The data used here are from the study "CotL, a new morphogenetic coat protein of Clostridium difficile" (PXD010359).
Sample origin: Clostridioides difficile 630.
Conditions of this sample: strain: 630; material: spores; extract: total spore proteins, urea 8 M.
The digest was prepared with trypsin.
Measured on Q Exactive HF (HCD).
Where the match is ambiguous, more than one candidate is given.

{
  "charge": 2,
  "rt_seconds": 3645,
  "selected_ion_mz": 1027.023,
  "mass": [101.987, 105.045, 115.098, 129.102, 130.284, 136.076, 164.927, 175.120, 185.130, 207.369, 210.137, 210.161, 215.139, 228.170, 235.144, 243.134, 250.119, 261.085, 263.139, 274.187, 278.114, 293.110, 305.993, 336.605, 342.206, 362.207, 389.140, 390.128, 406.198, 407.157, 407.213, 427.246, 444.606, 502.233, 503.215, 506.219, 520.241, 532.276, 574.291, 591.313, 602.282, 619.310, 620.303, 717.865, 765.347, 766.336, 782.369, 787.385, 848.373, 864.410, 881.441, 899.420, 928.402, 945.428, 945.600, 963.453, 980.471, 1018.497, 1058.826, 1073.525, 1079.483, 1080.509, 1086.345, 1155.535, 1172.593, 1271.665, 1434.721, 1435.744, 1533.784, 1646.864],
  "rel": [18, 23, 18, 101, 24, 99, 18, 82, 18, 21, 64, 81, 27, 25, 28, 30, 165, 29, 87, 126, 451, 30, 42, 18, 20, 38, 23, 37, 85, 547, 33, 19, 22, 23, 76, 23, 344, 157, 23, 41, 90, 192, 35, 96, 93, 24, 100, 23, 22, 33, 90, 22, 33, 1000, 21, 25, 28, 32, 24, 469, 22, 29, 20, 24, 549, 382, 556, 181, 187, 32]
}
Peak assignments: 175.120 = y1 +R | 274.187 = y2 +V | 532.276 = y4 +EE | 848.373 = y7 +NSD | 945.428 = y8 +P | 1073.525 = y9 +K | 1172.593 = y10 +V | 1271.665 = y11 +V | 1434.721 = y12 +Y | 717.865 = y12^2+ | 1533.784 = y13 +V | 1646.864 = y14 +L | 278.114 = b2 +NY | 407.157 = b3 +E | 520.241 = b4 +L | 619.310 = b5 +V | 782.369 = b6 +Y | 881.441 = b7 +V | 928.402 = y8-17 | 261.085 = b2-17 | 390.128 = b3-17 | 502.233 = b4-18 | 503.215 = b4-17 | 602.282 = b5-17 | 765.347 = b6-17 | 864.410 = b7-17 | 250.119 = a2 | 591.313 = a5 | 1018.497 = parent-17^2+ | 215.139 = int EL-28 | 228.170 = int VK | 235.144 = int VY-28 | 243.134 = int EL | 263.139 = int VY | 342.206 = int ELV | 362.207 = int VYV | 406.198 = int YEL | 136.076 = immonium Y
Peptide call: NYELVYVVKPNSDEEVR 0.90
Modifications: none
Share of listed intensity explained: 86%
Organism: Clostridioides difficile
Neutral mass: 2052.031 Da
Residues whose order the peaks leave open: N1-Y2, N11-D13